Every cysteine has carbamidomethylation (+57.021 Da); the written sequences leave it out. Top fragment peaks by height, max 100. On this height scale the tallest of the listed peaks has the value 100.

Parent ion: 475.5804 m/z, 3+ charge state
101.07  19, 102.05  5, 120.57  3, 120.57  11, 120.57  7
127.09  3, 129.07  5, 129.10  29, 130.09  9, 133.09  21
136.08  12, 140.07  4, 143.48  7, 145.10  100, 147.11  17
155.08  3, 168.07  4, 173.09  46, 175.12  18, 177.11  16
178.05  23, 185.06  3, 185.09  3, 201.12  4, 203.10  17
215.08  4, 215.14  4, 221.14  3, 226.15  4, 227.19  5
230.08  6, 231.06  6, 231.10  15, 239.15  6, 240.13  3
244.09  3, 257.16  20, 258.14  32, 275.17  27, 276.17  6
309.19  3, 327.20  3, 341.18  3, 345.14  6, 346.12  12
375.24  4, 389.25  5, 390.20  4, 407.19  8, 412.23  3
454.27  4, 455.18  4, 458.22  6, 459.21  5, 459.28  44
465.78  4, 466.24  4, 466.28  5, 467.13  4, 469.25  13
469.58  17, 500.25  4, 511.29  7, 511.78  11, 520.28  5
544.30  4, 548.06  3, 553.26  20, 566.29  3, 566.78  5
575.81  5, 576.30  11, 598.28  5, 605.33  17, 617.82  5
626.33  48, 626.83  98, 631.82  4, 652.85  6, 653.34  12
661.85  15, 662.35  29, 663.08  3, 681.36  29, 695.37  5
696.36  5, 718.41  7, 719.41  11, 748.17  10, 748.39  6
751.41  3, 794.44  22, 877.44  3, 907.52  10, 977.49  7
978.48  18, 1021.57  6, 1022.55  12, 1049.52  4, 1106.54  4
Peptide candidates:
#1 TATEN(deam)LIKYDQK [high, 90%]
Calculated monoisotopic mass: 1423.7195 Da | Observed mass: 1423.719 Da | Residues the ladder does not order: none
Peak identities: 101.07 -> immonium Q, 102.05 -> immonium E, 129.10 -> y1-H2O, 130.09 -> y1-NH3, 136.08 -> immonium Y, 145.10 -> a2, 147.11 -> y1, 155.08 -> b2-H2O, 173.09 -> b2, 203.10 -> int(TE-CO), 231.10 -> int(TE), 244.09 -> int(DQ), 257.16 -> y2-H2O, 258.14 -> y2-NH3, 275.17 -> y2, 341.18 -> y5²⁺, 346.12 -> int(TEN(deam)), 390.20 -> y3, 407.19 -> int(KYD), 454.27 -> y7²⁺, 469.58 -> precursor-H2O³⁺, 511.78 -> y8²⁺, 520.28 -> int(IKYD), 553.26 -> y4, 566.78 -> b10-H2O²⁺, 576.30 -> y9²⁺, 617.82 -> y10-H2O²⁺, 626.83 -> y10²⁺, 653.34 -> y11-H2O²⁺, 662.35 -> y11²⁺, 681.36 -> y5, 794.44 -> y6, 907.52 -> y7, 1022.55 -> y8

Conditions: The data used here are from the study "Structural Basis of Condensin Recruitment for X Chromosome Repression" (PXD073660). In terms of species, the sample is from Caenorhabditis elegans. Conditions of this sample: treatment: BS3 cross-linking; dose: 0.5 mM BS3; extract: in-gel trypsin digest of cross-linked bands. The protease used was trypsin. Acquisition was done on Orbitrap Ascend.